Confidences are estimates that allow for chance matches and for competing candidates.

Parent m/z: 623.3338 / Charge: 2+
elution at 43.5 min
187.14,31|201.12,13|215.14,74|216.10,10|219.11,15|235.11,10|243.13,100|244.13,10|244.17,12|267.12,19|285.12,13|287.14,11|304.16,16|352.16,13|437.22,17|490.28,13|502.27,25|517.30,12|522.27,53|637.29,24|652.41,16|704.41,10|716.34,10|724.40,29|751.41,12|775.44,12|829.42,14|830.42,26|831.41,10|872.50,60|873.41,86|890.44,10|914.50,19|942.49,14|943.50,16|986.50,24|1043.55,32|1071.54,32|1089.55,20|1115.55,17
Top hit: LELPRDFAER (99%)
Elemental formula: C55H88N16O17
Error: +1.4 ppm
Explained intensity: 61%
Bond coverage: 6 of 9
Protein match: Cyclophilin type peptidyl-prolyl cis-trans isomerase (LMXM_01_0220, E9AJA8)
Protein positions: 42-51
Taxon: Leishmania mexicana
Fragment assignments: 215.14 (a2), 219.11 (int. FA), 243.13 (b2), 287.14 (y2-NH3), 304.16 (y2), 437.22 (y7-NH3++), 502.27 (y8++), 522.27 (y4), 637.29 (y5), 716.34 (int. PRDFAE), 724.40 (b6), 873.41 (y7-NH3), 890.44 (y7), 942.49 (b8), 986.50 (y8-NH3), 1043.55 (a9), 1071.54 (b9), 1115.55 (y9-NH3)

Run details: The sample was sourced from Leishmania mexicana MHOM/GT/2001/U1103. Sample details: strain: MHOM/GT/2001/U1103 Cas9 T7; material: flagellar skeletons (axonemes) of promastigotes; genotype: parental (Cas9 T7); extract: detergent- and salt-insoluble flagellar skeleton fraction. Digest: trypsin. Instrument used: Q Exactive. Fragmentation used: HCD.